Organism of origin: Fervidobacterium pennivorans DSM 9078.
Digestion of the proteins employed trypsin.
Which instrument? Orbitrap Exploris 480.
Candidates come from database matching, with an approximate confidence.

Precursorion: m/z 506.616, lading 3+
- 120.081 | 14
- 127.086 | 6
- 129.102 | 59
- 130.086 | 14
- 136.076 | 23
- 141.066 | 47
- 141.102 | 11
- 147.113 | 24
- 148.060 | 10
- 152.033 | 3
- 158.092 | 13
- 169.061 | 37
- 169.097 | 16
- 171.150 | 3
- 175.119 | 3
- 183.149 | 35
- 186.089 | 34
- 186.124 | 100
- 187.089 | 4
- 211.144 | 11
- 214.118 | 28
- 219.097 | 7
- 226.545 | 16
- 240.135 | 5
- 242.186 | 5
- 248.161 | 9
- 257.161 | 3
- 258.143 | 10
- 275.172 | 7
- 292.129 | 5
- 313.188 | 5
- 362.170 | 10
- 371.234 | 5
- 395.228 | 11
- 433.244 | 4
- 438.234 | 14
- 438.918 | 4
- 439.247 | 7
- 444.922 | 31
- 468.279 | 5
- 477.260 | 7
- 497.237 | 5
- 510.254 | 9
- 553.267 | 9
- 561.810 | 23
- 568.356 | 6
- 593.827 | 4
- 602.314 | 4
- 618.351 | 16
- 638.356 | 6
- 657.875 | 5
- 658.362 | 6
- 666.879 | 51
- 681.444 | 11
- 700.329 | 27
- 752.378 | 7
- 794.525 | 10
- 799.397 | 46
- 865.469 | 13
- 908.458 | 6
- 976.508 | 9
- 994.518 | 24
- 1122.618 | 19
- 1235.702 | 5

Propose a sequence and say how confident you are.
ANPLKELNKDFTK
Posterior probability: 0.99

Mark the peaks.
120.081 is imm(F), 129.102 is y1-18, 130.086 is y1-17, 147.113 is y1, 158.092 is a2, 169.061 is b2-17, 186.089 is b2, 248.161 is y2, 395.228 is y3, 433.244 is y7^2, 444.922 is y11^3, 468.279 is int PLKE, 510.254 is y4, 561.810 is y9^2, 618.351 is y10^2, 638.356 is y5, 657.875 is y11-18^2, 658.362 is y11-17^2, 666.879 is y11^2, 865.469 is y7, 976.508 is y8-18, 994.518 is y8, 1122.618 is y9, 1235.702 is y10
Another precursor seems to contribute: NVVFDYQK, charge 2, m/z 506.76; its peaks: 214.118 is b2, 275.172 is y2, 313.188 is b3, 438.234 is y3, 700.329 is y5, 799.397 is y6